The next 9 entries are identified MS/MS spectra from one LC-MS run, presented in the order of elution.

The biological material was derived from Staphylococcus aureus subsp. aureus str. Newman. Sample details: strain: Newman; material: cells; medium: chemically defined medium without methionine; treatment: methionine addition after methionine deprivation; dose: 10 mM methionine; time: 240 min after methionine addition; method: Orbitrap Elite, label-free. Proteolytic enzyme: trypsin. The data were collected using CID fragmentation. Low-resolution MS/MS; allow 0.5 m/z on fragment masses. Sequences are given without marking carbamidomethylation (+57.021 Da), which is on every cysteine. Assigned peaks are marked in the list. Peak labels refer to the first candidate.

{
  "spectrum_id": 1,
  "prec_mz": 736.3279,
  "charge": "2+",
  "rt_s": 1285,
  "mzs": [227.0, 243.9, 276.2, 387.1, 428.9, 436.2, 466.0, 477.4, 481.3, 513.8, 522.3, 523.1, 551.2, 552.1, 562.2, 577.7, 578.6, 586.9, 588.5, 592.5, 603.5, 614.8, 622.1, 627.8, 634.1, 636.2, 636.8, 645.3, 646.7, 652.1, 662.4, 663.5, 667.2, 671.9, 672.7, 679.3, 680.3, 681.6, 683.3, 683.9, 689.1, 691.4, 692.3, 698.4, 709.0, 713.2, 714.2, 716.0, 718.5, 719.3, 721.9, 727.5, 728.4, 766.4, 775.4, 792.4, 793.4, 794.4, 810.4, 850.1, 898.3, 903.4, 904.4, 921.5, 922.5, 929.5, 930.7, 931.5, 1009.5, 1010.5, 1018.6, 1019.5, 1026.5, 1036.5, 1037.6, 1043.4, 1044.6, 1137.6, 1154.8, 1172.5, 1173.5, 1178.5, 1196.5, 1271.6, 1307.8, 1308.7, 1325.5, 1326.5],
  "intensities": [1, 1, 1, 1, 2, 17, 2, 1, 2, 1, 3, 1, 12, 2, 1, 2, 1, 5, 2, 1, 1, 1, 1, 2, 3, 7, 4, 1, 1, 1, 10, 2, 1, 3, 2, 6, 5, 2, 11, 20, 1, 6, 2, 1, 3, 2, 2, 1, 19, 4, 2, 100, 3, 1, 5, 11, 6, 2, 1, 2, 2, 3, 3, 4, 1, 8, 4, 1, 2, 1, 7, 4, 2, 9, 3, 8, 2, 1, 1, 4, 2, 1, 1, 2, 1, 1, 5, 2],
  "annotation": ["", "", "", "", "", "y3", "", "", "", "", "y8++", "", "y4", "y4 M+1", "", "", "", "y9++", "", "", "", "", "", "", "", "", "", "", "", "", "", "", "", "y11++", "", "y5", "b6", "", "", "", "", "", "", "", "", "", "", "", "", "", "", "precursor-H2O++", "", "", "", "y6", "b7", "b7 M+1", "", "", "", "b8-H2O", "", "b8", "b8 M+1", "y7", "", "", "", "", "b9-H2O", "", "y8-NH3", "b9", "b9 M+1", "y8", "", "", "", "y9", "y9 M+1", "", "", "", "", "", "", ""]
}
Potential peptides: {"EAVENHLQDCEK": "99%"}
Share of listed intensity explained: 55%

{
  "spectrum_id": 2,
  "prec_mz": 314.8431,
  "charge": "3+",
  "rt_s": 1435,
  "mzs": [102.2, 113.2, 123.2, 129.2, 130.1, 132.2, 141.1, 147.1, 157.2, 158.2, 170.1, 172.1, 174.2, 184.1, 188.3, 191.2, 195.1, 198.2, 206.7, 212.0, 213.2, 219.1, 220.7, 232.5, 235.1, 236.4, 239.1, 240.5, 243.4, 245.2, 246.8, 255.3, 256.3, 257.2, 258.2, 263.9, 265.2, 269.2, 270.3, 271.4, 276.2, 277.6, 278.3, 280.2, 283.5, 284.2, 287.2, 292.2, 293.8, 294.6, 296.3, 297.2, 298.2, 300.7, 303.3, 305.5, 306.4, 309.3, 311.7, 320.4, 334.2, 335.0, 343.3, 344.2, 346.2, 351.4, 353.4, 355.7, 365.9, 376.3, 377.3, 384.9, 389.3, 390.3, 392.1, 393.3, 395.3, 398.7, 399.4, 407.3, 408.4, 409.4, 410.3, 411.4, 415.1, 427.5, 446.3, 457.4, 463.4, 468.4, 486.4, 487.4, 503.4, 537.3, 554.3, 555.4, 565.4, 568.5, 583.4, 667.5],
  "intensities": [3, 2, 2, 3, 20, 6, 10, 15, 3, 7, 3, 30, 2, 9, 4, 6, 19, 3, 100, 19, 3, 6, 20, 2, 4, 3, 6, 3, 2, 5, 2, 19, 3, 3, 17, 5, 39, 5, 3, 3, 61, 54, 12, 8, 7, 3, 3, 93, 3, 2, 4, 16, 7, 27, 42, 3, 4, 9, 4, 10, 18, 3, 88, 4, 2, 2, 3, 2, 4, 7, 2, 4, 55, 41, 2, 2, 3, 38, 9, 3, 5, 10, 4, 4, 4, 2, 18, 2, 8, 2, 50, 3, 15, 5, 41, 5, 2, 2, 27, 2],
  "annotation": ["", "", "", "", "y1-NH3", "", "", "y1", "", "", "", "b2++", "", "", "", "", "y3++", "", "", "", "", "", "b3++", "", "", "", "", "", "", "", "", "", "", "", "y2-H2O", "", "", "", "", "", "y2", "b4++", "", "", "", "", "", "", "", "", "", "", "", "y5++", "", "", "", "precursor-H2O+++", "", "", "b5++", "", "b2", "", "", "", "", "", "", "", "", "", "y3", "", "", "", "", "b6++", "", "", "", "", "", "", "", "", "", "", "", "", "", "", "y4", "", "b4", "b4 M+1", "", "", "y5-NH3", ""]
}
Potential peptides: {"RWPNIEK": "99%"}
Share of listed intensity explained: 43%

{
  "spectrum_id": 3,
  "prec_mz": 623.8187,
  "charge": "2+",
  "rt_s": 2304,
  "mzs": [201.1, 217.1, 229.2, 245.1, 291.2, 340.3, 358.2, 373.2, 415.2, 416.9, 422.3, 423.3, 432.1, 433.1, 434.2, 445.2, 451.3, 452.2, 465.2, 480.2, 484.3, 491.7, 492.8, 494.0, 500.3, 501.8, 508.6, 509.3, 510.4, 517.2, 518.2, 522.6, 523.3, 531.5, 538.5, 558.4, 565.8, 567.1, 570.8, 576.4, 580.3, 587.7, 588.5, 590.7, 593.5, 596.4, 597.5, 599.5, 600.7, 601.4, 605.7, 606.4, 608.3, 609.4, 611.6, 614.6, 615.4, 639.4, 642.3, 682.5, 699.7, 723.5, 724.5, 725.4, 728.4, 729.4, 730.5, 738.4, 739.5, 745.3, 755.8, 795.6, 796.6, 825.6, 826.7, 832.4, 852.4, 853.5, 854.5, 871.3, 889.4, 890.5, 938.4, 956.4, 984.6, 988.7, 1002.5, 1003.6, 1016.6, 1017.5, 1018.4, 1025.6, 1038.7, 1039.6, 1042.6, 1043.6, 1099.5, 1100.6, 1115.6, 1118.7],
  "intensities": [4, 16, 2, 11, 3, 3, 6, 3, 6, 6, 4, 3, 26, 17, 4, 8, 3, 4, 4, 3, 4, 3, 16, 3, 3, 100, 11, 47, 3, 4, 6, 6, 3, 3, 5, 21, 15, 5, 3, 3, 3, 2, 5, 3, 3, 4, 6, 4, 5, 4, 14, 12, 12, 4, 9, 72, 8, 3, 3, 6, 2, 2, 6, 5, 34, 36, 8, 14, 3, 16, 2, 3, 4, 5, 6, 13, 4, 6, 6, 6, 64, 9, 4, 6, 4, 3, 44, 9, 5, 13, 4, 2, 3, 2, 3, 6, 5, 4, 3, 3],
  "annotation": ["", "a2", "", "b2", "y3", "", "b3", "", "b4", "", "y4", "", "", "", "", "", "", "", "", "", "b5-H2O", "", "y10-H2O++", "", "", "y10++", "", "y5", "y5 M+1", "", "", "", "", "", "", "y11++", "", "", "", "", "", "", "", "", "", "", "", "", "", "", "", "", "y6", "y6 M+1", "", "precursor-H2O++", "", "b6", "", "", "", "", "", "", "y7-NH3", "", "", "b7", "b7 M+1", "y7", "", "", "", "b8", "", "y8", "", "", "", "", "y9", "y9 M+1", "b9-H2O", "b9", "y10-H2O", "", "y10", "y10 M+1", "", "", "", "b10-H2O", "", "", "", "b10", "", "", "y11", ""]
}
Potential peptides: {"MLLGSHVSMSGK": "99%"}
Share of listed intensity explained: 59%

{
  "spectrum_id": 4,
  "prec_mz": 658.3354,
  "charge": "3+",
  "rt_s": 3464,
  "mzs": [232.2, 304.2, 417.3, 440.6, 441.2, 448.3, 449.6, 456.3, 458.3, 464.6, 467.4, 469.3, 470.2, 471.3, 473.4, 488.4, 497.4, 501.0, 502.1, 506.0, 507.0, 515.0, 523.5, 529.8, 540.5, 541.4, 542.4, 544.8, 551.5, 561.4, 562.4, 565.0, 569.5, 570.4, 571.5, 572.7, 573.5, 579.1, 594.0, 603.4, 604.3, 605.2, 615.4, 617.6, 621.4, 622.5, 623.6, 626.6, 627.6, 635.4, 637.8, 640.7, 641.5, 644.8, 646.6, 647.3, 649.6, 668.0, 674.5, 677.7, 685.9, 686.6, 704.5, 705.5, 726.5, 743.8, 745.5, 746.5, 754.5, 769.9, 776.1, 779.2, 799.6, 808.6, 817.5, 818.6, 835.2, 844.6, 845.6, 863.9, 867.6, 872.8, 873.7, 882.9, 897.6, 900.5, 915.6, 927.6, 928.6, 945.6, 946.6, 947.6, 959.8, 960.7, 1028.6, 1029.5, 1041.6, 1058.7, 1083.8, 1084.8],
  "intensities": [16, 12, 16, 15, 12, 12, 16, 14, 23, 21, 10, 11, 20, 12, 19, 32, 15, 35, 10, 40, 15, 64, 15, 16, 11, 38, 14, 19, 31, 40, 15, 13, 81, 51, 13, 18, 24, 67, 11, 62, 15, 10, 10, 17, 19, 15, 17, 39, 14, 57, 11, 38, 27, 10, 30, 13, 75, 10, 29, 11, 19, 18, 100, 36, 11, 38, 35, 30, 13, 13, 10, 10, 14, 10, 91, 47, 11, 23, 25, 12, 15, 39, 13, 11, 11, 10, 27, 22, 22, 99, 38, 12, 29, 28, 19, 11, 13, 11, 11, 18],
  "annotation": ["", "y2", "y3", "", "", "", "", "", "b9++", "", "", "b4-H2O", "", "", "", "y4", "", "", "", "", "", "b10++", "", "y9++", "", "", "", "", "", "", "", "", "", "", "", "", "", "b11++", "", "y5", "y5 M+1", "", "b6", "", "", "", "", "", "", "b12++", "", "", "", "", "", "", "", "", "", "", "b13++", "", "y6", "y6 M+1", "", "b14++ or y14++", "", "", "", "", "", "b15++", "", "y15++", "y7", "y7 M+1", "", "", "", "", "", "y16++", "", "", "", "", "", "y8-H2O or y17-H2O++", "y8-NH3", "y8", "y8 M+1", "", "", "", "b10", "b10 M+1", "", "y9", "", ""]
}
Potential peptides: {"TQKEGAGNEIQLTDAIER": "99%"}
Share of listed intensity explained: 40%

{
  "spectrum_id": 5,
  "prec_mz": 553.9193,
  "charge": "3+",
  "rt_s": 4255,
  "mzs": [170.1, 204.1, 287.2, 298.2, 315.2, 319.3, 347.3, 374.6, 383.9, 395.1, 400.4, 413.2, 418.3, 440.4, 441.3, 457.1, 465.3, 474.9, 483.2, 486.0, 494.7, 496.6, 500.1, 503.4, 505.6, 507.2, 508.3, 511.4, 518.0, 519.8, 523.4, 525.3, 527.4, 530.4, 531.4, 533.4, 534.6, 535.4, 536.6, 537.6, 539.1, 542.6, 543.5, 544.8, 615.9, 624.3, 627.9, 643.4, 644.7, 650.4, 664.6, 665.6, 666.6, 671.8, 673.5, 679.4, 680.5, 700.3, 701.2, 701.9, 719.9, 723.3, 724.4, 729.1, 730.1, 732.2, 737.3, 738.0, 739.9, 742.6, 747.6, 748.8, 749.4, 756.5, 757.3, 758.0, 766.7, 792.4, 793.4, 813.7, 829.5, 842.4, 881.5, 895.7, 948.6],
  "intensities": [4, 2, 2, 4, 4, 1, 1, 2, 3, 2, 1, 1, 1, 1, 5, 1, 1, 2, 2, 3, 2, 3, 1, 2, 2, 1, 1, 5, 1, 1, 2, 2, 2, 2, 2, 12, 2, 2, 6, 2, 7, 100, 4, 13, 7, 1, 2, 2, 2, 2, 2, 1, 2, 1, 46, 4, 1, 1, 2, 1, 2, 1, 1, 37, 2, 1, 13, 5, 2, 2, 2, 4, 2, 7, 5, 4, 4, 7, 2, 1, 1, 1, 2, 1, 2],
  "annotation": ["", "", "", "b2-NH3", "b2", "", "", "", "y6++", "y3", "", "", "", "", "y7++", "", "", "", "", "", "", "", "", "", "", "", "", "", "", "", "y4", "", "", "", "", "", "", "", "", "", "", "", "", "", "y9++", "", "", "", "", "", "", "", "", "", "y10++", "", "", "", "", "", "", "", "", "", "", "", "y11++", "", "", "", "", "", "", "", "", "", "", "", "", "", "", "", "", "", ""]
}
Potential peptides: {"WQDYWDENKTFK": "99%"}
Share of listed intensity explained: 21%

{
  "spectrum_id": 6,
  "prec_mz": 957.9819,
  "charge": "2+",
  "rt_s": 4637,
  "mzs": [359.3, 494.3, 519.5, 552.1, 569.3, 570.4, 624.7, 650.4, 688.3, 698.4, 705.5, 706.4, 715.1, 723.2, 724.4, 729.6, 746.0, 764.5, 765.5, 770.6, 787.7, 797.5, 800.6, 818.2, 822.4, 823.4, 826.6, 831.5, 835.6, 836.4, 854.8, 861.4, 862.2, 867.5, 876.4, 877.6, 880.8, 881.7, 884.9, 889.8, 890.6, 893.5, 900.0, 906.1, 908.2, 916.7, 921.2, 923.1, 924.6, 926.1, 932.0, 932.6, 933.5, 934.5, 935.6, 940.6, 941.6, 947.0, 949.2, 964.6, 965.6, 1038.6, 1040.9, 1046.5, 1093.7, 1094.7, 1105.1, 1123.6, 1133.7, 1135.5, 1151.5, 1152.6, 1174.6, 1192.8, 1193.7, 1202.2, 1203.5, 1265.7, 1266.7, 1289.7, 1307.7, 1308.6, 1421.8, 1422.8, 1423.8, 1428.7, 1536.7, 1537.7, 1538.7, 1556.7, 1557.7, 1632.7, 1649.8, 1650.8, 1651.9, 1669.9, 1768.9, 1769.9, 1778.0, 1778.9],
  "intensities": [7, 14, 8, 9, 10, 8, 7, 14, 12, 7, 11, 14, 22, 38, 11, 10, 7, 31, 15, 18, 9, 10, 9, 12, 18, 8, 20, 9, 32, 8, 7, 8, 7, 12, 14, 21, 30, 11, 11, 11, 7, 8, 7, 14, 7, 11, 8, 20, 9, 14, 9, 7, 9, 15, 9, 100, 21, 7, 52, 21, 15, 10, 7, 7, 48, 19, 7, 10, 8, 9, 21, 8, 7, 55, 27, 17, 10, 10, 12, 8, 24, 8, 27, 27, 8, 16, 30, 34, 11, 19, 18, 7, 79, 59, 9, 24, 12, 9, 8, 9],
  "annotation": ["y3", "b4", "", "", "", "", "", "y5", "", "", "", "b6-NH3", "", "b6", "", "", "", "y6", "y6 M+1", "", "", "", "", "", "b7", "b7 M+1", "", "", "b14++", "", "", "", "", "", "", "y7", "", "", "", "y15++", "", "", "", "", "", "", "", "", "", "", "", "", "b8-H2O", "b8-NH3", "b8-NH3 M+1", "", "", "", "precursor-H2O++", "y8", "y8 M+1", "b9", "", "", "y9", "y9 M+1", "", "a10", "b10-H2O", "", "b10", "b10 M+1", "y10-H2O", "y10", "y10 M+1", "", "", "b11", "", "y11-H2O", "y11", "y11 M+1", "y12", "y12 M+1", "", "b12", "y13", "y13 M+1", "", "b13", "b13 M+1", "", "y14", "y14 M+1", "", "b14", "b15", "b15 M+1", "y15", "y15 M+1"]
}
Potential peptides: {"HQLDNDVESLNYQLVK": "99%"}
Share of listed intensity explained: 59%

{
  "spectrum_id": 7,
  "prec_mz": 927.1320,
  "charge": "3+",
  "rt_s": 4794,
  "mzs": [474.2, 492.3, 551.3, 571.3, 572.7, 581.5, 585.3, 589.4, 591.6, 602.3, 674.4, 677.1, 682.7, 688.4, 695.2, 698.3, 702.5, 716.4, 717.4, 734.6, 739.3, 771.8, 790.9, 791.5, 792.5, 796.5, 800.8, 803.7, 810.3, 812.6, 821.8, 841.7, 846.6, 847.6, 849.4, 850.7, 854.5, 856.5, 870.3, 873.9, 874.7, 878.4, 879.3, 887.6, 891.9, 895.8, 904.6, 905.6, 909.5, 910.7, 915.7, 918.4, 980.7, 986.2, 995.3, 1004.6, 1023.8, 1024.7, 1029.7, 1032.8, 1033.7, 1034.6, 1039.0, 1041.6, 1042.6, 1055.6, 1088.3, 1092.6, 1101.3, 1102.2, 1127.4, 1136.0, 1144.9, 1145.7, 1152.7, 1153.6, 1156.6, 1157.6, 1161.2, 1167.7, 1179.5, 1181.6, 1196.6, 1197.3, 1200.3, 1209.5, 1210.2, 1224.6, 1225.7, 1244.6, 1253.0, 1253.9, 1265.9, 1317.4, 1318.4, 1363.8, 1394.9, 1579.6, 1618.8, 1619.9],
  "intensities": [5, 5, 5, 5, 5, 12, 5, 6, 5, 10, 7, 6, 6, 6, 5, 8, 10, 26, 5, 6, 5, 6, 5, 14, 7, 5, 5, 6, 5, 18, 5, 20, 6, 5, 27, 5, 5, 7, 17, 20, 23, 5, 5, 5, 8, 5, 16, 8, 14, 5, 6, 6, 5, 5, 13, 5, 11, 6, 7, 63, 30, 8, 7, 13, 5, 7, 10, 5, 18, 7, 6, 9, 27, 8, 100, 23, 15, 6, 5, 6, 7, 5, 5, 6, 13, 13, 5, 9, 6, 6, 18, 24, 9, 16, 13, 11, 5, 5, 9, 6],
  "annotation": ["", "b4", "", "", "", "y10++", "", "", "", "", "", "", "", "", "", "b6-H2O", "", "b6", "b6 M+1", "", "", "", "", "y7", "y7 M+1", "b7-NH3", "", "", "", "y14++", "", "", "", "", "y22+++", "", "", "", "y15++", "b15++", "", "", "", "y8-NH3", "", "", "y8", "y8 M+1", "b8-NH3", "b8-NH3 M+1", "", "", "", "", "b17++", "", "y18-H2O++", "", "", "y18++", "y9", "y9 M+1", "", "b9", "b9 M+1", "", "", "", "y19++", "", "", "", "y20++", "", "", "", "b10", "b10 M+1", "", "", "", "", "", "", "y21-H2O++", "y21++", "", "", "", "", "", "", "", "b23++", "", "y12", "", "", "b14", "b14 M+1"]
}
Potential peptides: {"SFKESHPLDDFISDKELSNTTIQK": "99%"}
Share of listed intensity explained: 46%

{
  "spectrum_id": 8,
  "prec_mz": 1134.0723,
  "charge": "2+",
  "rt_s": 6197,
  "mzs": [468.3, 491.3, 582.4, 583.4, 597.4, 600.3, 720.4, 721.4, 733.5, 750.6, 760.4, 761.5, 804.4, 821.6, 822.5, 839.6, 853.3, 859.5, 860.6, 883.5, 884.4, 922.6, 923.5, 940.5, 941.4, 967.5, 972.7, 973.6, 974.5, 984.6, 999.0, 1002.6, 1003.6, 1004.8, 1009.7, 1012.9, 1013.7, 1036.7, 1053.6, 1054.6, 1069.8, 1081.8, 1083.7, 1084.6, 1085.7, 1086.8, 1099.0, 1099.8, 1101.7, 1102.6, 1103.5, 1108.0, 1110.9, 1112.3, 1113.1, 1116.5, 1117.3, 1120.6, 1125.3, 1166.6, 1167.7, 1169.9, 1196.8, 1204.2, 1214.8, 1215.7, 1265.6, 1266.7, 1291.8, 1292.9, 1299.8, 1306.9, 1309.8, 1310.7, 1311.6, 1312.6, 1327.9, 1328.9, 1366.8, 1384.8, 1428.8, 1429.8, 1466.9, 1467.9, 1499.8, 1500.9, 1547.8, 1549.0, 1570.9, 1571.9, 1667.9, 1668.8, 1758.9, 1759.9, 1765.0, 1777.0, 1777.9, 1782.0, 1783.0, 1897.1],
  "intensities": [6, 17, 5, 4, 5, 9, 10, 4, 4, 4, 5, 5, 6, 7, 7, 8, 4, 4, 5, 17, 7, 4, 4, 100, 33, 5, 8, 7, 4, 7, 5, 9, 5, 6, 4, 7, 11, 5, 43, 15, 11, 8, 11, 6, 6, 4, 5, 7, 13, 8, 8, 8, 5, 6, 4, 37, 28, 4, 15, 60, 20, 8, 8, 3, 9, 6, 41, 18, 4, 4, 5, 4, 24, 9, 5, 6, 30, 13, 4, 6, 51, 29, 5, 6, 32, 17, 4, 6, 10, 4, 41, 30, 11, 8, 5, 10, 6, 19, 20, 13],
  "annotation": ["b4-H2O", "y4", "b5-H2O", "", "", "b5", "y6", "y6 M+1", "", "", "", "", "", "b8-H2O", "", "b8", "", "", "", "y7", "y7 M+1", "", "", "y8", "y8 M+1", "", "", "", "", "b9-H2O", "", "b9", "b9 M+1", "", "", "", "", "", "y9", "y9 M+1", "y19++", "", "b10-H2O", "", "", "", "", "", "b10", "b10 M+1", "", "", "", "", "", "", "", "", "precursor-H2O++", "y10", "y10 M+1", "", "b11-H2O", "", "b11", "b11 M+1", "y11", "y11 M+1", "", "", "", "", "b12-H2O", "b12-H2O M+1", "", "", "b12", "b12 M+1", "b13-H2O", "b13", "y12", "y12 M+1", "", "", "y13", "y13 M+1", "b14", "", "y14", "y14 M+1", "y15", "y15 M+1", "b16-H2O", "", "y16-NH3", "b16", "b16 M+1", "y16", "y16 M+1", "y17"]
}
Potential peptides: {"EIKDNPAAYVLLGYNDTTNR": "99%"}
Share of listed intensity explained: 74%

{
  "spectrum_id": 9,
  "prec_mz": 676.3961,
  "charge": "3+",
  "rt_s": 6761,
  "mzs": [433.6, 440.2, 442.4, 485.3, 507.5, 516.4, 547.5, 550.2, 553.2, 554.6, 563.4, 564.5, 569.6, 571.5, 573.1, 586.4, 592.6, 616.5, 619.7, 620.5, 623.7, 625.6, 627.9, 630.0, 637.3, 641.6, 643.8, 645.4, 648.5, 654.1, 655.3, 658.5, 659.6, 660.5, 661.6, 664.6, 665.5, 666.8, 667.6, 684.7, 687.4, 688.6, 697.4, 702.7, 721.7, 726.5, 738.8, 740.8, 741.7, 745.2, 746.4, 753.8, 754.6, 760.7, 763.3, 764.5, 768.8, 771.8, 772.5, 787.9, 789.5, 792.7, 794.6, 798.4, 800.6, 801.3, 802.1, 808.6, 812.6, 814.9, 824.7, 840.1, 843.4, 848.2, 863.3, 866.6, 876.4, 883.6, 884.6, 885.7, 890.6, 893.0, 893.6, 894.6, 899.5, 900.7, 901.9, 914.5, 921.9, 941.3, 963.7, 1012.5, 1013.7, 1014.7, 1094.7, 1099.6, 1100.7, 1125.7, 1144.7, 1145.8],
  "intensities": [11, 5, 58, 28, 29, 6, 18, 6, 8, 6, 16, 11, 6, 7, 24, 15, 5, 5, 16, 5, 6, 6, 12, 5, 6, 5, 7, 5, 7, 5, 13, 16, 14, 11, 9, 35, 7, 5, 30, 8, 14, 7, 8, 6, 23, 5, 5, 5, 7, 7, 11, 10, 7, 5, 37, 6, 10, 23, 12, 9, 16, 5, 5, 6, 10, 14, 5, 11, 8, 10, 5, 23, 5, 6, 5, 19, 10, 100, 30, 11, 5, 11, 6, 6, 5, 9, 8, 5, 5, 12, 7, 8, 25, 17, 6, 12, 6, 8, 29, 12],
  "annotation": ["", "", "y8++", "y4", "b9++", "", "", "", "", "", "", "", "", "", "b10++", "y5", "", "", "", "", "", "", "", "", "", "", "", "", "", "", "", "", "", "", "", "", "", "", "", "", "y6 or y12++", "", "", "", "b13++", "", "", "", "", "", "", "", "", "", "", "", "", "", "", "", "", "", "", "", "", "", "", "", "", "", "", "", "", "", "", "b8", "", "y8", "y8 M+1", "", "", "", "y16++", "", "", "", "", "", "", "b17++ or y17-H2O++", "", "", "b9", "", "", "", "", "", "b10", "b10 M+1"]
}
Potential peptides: {"KLNLNAVIFMPVTTPLQK": "99%"}
Share of listed intensity explained: 35%